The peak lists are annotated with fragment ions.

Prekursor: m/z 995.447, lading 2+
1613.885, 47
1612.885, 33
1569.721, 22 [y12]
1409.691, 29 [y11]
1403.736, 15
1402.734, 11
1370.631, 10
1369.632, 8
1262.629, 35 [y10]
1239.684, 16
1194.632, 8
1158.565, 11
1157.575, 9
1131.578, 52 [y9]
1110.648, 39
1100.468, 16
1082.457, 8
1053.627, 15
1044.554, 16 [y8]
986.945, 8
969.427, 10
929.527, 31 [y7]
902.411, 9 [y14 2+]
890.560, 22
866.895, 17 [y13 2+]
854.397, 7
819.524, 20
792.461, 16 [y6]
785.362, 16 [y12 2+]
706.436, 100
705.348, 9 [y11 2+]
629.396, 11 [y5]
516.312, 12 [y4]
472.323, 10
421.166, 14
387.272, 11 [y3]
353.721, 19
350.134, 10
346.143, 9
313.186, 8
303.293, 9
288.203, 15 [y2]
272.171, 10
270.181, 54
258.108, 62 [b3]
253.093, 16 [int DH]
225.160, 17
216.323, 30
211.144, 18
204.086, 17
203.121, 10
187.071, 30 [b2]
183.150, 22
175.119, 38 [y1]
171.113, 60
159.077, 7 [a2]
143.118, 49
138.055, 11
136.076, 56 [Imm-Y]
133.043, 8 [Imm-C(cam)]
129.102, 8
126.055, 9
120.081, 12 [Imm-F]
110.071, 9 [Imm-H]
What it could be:
1) DAAYC(cam)FMSDHYLEVLR, 99%
Modified residues: carbamidomethylation on C5 | Formula: C88H128N22O27S2 | Backbone bonds with an ion: 14 of 15 | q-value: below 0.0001 | From protein: Kelch repeat and BTB domain-containing protein 11 (KBTBD11, O94819) | Location: 253-268 | Measured neutral mass: 1988.879 Da | Order not shown by the fragments: D1-A2

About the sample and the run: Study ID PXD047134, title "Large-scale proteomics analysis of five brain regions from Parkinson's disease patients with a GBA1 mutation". organism=Homo sapiens. Sample conditions: material: brain tissue; clinical group: idiopathic Parkinson's disease. The digesting enzyme was trypsin. The fragmentation method was HCD, and the measurements were made on Q Exactive HF.